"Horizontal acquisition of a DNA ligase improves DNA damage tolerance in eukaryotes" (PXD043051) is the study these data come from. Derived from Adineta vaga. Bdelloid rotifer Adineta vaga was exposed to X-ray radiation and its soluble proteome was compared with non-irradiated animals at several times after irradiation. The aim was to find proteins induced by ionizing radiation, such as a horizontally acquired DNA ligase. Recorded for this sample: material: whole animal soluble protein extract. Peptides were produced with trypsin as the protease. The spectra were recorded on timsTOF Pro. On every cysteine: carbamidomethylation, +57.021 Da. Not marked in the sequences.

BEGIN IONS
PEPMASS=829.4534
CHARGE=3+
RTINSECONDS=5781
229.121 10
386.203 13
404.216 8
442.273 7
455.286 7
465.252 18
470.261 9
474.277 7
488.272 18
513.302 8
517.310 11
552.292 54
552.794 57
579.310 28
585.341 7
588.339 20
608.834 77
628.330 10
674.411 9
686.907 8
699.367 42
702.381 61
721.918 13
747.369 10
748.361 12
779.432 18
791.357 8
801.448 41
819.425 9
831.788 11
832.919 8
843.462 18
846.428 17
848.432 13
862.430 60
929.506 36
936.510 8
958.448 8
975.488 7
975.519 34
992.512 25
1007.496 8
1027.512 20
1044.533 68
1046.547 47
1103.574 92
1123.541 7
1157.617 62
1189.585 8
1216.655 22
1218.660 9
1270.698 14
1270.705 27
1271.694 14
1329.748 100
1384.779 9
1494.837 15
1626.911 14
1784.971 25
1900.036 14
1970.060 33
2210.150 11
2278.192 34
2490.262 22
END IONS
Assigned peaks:
404.22 → y3
588.34 → y5
702.38 → y6
801.45 → y7
929.51 → y8
465.25 → y8(2+)
1044.53 → y9
1157.62 → y10
579.31 → y10(2+)
1270.70 → y11
442.27 → b4
513.30 → b5
628.33 → b6
699.37 → b7
862.43 → b8
975.52 → b9
1103.57 → b10
552.29 → b10(2+)
1216.66 → b11
608.83 → b11(2+)
1329.75 → b12
721.92 → b13(2+)
779.43 → b14(2+)
843.46 → b15(2+)
1784.97 → b16
1970.06 → b18
386.20 → y3-H2O
1027.51 → y9-NH3
1494.84 → y13-NH3
455.29 → LLID internal
470.26 → LIDQ internal
552.79 → b10(2+)+i
1271.69 → y11+i
Potential peptides:
#1 KIAEADAYLQLLIDQVNALEQK 99%
Modified residues: none
Elemental formula: C111H184N28O36
Calculated mass: 2485.3428 Da
Precursor error: -1.8 ppm
Cleavages seen: 16 of 21
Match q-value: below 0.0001